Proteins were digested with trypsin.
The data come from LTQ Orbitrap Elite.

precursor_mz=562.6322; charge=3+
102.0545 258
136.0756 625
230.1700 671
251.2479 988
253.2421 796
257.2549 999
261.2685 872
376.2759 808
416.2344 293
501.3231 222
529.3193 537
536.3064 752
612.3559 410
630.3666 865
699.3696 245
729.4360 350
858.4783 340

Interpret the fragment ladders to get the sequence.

Precursor (3+) at m/z 562.6322: neutral mass 1684.875 Da.

We read the y series from the C-terminus, starting from water plus a proton (19.018):
y1 376.2759: +357.2581 = K(+229.16)
y2 536.3064: +160.0305 = C(+57.02)
y3 699.3696: +163.0632 = Y
Delta (MH+ - last y): 986.51 = an unassigned stretch

b series | from N-terminus | start H+ (1.007):
b(n) 416.2344: +415.2271 = a gap, perhaps W, or A + D, or E + G, after taking off the terminal +229.16
b(n) 529.3193: +113.0849 = L/I
b(n) 630.3666: +101.0473 = T
b(n) 729.4360: +99.0694 = V
b(n) 858.4783: +129.0423 = E

Between the cleavages of b 858.4783 and y 699.3696, by the precursor mass: 129.04 = E

That gives [415.2271 Da]LTVEEYC[+57.0215]K[+229.1629]; these steps do not settle the rest. I and L are not distinguished.

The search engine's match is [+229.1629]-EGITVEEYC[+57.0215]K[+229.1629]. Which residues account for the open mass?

415.2271 Da is [+229.1629]-EG, whose residues add up to 415.227.
The whole peptide comes to 1684.875 Da, against 1684.875 measured.

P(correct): 99%
Matched peaks: 102.05 imm(E), 136.08 imm(Y), 230.17 cleaved tag, 376.28 y1, 416.23 b2, 501.32 a3, 529.32 b3, 536.31 y2, 612.36 b4-H2O, 630.37 b4, 699.37 y3, 729.44 b5, 858.48 b6